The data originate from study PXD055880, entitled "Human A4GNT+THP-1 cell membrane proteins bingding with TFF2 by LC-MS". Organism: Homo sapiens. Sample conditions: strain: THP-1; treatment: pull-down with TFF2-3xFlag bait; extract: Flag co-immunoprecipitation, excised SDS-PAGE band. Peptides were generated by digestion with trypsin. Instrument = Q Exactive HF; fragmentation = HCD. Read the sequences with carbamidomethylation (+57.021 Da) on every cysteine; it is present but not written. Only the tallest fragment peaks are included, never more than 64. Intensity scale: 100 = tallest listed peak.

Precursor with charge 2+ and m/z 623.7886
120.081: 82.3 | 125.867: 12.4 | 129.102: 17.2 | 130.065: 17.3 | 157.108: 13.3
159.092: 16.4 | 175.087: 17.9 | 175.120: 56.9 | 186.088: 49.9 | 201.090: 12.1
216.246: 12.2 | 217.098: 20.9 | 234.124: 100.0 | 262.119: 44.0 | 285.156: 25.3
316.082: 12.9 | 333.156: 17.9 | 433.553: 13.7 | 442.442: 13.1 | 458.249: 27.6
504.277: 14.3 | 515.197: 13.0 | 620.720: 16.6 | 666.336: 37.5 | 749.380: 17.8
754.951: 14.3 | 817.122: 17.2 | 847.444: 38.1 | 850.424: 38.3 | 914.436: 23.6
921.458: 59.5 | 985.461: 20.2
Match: NFATM[Oxidation]MNFVR
Estimated confidence: 0.90
Also possible: none
Molecular formula: C54H83N15O15S2 | Calculated mass: 1245.5634 Da | Precursor error: -0.6 ppm | Matched intensity: 55% | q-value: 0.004 | Source protein: Integrin alpha-X (ITGAX, P20702) | Location: 166-175 | Organism: Homo sapiens | Measured neutral mass: 1245.563 Da | Stretches of unproven order: N1-F2, T4-M5, M6-V9
Marked peaks: 120.081 immonium F, 157.108 y1-H2O, 175.120 y1, 234.124 a2, 262.119 b2, 333.156 b3, 666.336 y5, 749.380 y6-CH4SO, 850.424 y7-CH4SO, 921.458 y8-CH4SO, 985.461 y8